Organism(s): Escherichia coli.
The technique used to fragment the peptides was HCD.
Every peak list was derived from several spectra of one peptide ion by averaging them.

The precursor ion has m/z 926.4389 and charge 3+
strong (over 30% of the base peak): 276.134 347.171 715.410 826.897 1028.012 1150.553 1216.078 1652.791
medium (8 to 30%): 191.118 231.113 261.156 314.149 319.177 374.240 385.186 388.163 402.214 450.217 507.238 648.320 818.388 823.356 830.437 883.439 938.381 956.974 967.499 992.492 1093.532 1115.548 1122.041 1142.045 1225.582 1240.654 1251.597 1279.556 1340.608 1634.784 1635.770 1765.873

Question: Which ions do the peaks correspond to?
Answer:
  261.156 y2
  374.240 y3
  715.410 y6
  830.437 y7
  967.499 y8
  1225.582 y10
  1340.608 y11
  1652.791 y14
  826.897 y14^2+
  1765.873 y15
  883.439 y15^2+
  956.974 y16^2+
  992.492 y17^2+
  1028.012 y18^2+
  1093.532 y19^2+
  1122.041 y20^2+
  1150.553 y21^2+
  1216.078 y22^2+
  1251.597 y23^2+
  276.134 b3
  347.171 b4
  1634.784 y14-H2O
  1635.770 y14-NH3
  818.388 y14-NH3^2+
  1142.045 y21-NH3^2+
  319.177 a4

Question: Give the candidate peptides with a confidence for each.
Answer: GAFAMGGMAAFIPSKDEEHN[+0.9840]NQVLNK (probable, 95%); GAFAMGGMAAFIPSKDEEHNN[+0.9840]QVLNK (unlikely, 5%)
The peaks do not settle the modification site.

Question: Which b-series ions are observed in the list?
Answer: b3 and b4.